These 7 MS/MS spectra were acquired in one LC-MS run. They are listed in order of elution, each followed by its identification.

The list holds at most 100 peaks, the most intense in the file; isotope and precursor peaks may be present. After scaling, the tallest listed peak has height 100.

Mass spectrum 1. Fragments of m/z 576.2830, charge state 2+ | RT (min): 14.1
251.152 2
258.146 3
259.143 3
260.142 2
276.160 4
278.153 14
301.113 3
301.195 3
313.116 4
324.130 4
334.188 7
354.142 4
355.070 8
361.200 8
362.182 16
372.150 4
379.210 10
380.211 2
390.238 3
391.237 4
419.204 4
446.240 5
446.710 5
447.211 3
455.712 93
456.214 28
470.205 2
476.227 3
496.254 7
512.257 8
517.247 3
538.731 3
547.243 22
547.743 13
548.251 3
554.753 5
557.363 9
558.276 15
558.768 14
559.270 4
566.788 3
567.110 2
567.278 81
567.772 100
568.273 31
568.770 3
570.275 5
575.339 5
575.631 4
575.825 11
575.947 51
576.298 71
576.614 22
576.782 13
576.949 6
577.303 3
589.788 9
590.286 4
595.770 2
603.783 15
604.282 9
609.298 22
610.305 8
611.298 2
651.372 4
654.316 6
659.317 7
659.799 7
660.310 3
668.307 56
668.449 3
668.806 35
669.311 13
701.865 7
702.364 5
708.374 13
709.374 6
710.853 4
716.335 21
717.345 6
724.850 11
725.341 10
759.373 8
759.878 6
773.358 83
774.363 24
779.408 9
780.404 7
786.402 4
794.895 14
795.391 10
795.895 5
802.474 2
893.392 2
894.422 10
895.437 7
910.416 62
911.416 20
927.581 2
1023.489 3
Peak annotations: y4 (496.254), y5 (659.317), y6 (716.335), y7 (773.358), y8 (910.416), y8(2+) (455.712), y9 (1023.489), y9(2+) (512.257), b3 (379.210), y2-NH3 (259.143), y8-NH3 (893.392), y8-H2O(2+) (446.710), b3-H2O (361.200), b3-NH3 (362.182), b4-NH3 (419.204), b5-NH3 (476.227), precursor-H2O(2+) (567.278), precursor-NH3(2+) (567.772), internal IH (251.152), b3 13C (380.211), y8-H2O(2+) 13C (447.211), y8(2+) 13C (456.214), precursor-NH3(2+) 13C (568.273), precursor-NH3(2+) 13C2 (568.770), y7 13C (774.363), y8 13C (911.416)
Match: QIHGGYGYTR
Confidence: 99%
Calculated monoisotopic mass: 1150.5520 Da | Cleavages seen: 6 of 9

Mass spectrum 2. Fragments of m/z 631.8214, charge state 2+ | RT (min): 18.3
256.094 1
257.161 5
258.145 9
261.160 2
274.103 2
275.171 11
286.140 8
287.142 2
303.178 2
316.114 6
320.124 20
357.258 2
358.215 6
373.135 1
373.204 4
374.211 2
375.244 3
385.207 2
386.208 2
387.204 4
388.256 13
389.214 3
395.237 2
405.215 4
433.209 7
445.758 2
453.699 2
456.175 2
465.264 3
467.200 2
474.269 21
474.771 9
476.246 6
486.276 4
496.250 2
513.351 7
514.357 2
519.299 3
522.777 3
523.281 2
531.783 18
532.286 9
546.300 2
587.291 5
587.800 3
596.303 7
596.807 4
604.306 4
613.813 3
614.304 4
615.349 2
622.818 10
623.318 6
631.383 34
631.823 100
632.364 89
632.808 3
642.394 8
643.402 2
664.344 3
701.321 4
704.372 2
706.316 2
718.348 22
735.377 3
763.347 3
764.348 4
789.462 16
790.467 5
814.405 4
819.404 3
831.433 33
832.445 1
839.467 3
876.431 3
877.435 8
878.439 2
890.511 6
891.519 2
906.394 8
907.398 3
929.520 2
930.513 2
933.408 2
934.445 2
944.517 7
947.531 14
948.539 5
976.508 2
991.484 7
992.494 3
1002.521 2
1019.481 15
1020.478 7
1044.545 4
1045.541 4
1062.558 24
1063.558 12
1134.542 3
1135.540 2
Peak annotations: y4 (513.351), y5 (642.394), y6 (789.462), y6(2+) (395.237), y7 (890.511), y7(2+) (445.758), y8 (947.531), y8(2+) (474.269), y9 (1062.558), y9(2+) (531.783), y10(2+) (596.303), b3 (316.114), b4 (373.135), b8 (906.394), b8(2+) (453.699), b9 (1019.481), y8-H2O (929.520), y8-NH3 (930.513), y8-H2O(2+) (465.264), y9-H2O (1044.545), y9-H2O(2+) (522.777), b5-H2O (456.175), a9 (991.484), precursor-H2O(2+) (622.818), precursor(2+) (631.823), internal DGT-H2O (256.094), internal DGT (274.103), internal FERL (546.300), y8(2+) 13C (474.771), y4 13C (514.357), y9-H2O(2+) 13C (523.281), y9(2+) 13C (532.286), y10(2+) 13C (596.807), precursor-H2O(2+) 13C (623.318), y5 13C (643.402), y6 13C (790.467), y7 13C (891.519), b8 13C (907.398), y8 13C (948.539), a9 13C (992.494), b9 13C (1020.478), y9-H2O 13C (1045.541), y9 13C (1063.558)
Match: AEDGTFERLPK
Confidence: 99%
Calculated monoisotopic mass: 1261.6303 Da | Cleavages seen: 9 of 10

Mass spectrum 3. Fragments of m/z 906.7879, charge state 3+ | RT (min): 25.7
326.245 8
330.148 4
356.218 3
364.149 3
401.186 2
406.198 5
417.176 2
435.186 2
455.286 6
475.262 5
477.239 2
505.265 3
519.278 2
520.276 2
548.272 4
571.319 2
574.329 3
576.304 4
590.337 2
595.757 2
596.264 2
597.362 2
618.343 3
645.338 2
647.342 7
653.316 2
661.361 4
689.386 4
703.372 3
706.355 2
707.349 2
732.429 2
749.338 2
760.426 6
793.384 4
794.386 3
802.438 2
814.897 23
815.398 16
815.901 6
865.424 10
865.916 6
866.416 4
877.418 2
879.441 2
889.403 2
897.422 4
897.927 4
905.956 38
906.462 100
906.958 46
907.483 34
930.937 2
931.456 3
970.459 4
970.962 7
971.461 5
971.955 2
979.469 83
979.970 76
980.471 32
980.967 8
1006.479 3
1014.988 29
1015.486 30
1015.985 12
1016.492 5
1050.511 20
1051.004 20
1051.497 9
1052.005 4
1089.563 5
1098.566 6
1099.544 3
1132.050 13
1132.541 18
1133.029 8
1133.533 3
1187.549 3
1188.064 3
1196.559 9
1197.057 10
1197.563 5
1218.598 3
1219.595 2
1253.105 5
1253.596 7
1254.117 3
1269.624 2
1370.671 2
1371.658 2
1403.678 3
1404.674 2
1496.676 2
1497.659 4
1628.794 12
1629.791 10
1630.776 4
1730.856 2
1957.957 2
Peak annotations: y4 (475.262), y5 (574.329), y6 (703.372), y7 (802.438), y11 (1218.598), y13 (1403.678), y15(2+) (814.897), y16(2+) (865.424), y17(2+) (930.937), y18 (1957.957), y18(2+) (979.469), y19(2+) (1014.988), y20(2+) (1050.511), y21(2+) (1132.050), y22(2+) (1196.559), y23(2+) (1253.105), b3 (326.245), b4 (455.286), b5 (618.343), b6 (689.386), b7 (760.426), b10 (1089.563), b15 (1628.794), y18-H2O(2+) (970.459), y18-NH3(2+) (970.962), y19-NH3(2+) (1006.479), y22-H2O(2+) (1187.549), a7 (732.429), internal PMT (330.148), internal LLE (356.218), internal EYA (364.149), internal APMT (401.186), internal LEY (406.198), internal EYAA (435.186), internal LLEY (519.278), y15(2+) 13C (815.398), y15(2+) 13C2 (815.901), y18-NH3(2+) 13C (971.461), y18-NH3(2+) 13C2 (971.955), y18(2+) 13C (979.970), y18(2+) 13C2 (980.471), y18(2+) 13C3 (980.967), y19(2+) 13C (1015.486), y19(2+) 13C2 (1015.985), y19(2+) 13C3 (1016.492), y20(2+) 13C (1051.004), y20(2+) 13C2 (1051.497), y20(2+) 13C3 (1052.005), y22(2+) 13C (1197.057), y22(2+) 13C2 (1197.563), y11 13C (1219.595), y23(2+) 13C (1253.596), y13 13C (1404.674), b15 13C (1629.791)
Match: VLLEYAAPMTPQGQEGTEVEVGKDR at M+1
Confidence: 99%
Calculated monoisotopic mass: 2716.3378 Da | Cleavages seen: 16 of 24

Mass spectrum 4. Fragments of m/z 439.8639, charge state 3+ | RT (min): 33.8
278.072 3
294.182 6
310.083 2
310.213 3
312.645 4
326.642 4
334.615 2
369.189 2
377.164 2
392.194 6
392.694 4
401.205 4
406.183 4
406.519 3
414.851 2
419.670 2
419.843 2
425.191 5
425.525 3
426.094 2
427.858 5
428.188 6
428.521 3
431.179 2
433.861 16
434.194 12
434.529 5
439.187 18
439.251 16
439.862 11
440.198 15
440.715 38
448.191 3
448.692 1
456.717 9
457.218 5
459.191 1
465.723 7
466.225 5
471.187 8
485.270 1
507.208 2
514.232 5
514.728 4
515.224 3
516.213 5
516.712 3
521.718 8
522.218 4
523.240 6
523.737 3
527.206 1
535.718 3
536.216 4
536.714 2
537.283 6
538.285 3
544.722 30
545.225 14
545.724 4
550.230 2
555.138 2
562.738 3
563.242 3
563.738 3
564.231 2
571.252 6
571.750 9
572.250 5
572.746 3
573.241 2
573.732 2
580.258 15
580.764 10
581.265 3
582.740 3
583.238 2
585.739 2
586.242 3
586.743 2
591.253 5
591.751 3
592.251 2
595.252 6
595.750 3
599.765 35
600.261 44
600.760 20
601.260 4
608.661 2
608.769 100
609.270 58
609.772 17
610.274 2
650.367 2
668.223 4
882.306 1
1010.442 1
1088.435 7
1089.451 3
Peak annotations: y2 (294.182), y4 (537.283), y5 (650.367), y8(2+) (523.240), y9(2+) (580.258), y10(2+) (608.769), y10(3+) (406.183), b4 (426.094), b5 (555.138), b6 (668.223), y8-H2O(2+) (514.232), y9-H2O(2+) (571.252), y9-NH3(2+) (571.750), y10-H2O(2+) (599.765), y10-NH3(2+) (600.261), precursor-H2O(3+) (433.861), precursor(3+) (439.862), y10(3+) 13C (406.519), precursor-H2O(3+) 13C (434.194), precursor-H2O(3+) 13C2 (434.529), precursor(3+) 13C (440.198), y8(2+) 13C (523.737), y4 13C (538.285), y9-NH3(2+) 13C (572.250), y9(2+) 13C (580.764), y9(2+) 13C2 (581.265), y10-NH3(2+) 13C (600.760), y10-NH3(2+) 13C2 (601.260), y10(2+) 13C (609.270), y10(2+) 13C2 (609.772), y10(2+) 13C3 (610.274)
Match: TGNDELLGWFK with a calcium ion in place of two protons (+37.947 Da) (unlocalised)
Confidence: 90%

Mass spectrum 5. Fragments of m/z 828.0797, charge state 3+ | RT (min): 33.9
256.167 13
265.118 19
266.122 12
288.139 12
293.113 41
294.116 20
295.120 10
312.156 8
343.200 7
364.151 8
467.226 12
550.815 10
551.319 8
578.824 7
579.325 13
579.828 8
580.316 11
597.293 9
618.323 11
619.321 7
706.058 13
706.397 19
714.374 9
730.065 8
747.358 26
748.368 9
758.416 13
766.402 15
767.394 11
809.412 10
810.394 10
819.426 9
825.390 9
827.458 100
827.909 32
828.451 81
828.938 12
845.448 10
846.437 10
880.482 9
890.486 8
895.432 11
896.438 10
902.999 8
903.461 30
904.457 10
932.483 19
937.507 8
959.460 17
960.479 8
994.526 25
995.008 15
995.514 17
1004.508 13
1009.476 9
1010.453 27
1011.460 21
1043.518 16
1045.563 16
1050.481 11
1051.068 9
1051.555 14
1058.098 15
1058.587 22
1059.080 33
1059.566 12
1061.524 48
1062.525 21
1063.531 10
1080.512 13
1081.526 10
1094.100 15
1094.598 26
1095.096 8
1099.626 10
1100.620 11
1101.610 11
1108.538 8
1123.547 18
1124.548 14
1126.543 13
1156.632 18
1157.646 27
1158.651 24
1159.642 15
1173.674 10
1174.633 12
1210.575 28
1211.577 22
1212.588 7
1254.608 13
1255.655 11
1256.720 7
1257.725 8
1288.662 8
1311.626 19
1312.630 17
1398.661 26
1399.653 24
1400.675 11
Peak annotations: y5 (618.323), y6 (747.358), y7 (846.437), y8 (903.461), y9 (1004.508), y10 (1061.524), y11 (1174.633), y12 (1288.662), b9 (1009.476), b10 (1080.512), y10-H2O (1043.518), y6 13C (748.368), y8 13C (904.457), y10 13C (1062.525), y10 13C2 (1063.531)
Match: LAFENDYVGAINIGTGVETDINR at M+1
Confidence: 90%
Calculated monoisotopic mass: 2480.2183 Da | Cleavages seen: 10 of 22

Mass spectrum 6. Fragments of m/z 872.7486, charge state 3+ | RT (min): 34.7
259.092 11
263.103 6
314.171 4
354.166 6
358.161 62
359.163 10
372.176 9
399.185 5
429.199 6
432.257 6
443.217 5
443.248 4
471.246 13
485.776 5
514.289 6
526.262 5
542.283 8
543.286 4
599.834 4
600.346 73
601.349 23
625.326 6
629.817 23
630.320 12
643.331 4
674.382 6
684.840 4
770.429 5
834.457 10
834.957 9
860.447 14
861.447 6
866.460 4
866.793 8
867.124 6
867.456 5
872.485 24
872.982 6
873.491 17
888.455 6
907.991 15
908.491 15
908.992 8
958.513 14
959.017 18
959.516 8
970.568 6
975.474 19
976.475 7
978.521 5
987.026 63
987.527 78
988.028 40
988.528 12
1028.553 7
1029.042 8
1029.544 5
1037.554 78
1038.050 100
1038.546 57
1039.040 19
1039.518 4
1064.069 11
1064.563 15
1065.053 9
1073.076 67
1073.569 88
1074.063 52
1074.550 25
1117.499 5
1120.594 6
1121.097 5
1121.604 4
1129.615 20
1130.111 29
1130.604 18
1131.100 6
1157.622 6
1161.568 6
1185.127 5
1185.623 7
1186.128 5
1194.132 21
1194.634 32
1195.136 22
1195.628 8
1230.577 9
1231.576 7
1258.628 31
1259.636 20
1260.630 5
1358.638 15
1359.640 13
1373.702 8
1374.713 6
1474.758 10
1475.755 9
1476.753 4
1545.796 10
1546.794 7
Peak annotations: y4 (432.257), y6 (674.382), y8 (860.447), y9 (975.474), y10 (1074.550), y11 (1161.568), y12 (1258.628), y12(2+) (629.817), b2 (263.103), b9 (1117.499), b10 (1230.577), b11 (1358.638), y13-H2O(2+) (684.840), internal EEL-H2O (354.166), internal EEL (372.176), internal PSVD (399.185), internal GEEL (429.199), internal ELTV (443.248), y12(2+) 13C (630.320), y8 13C (861.447), y9 13C (976.475), b10 13C (1231.576), y12 13C (1259.636), y12 13C2 (1260.630), b11 13C (1359.640)
Match: DFDNLEVHFLQPSVDGEELTVGR
Confidence: 90%
Calculated monoisotopic mass: 2615.2504 Da | Cleavages seen: 10 of 22

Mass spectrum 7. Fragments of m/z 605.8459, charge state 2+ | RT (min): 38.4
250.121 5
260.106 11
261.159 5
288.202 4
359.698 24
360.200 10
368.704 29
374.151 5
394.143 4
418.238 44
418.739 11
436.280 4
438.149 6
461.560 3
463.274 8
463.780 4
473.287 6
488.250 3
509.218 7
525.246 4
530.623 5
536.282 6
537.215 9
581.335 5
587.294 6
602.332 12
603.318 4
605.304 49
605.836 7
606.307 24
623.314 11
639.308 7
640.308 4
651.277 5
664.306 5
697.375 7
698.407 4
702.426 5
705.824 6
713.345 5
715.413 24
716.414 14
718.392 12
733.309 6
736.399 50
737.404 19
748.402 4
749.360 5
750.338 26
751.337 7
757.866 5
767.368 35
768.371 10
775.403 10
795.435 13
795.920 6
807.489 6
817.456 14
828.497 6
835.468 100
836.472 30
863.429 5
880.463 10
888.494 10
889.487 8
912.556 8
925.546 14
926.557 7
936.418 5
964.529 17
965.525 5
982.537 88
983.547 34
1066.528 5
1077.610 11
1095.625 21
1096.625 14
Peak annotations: b5 (536.282), b6 (623.314), b7 (736.399), b7(2+) (368.704), b8 (835.468), b8(2+) (418.238), b9 (982.537), b10 (1095.625), b7-H2O (718.392), b7-H2O(2+) (359.698), b8-H2O (817.456), b9-H2O (964.529), b10-H2O (1077.610), internal FL (261.159), b7-H2O(2+) 13C (360.200), b8(2+) 13C (418.739), b7 13C (737.404), b8 13C (836.472), b9-H2O 13C (965.525), b9 13C (983.547), b10 13C (1096.625)
Match: HSPTLSLVFLP
Confidence: 99%
Calculated monoisotopic mass: 1209.6758 Da | Cleavages seen: 6 of 10

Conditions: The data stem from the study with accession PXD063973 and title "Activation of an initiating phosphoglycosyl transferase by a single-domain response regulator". This one is from Myxococcus xanthus DK 1622. Cells grown exponentially in 1% CTT broth; whole-cell SLS lysis, trypsin digest and DIA, or biotin labelling, streptavidin pull-down and on-bead digest with DDA; nanoLC C18, Orbitrap Exploris 480, HCD. Sample conditions: strain: DK1622 background; material: cells. The peptides come from proteins digested with trypsin. The peptide ions were fragmented by HCD; the mass spectrometer was Orbitrap Exploris 480.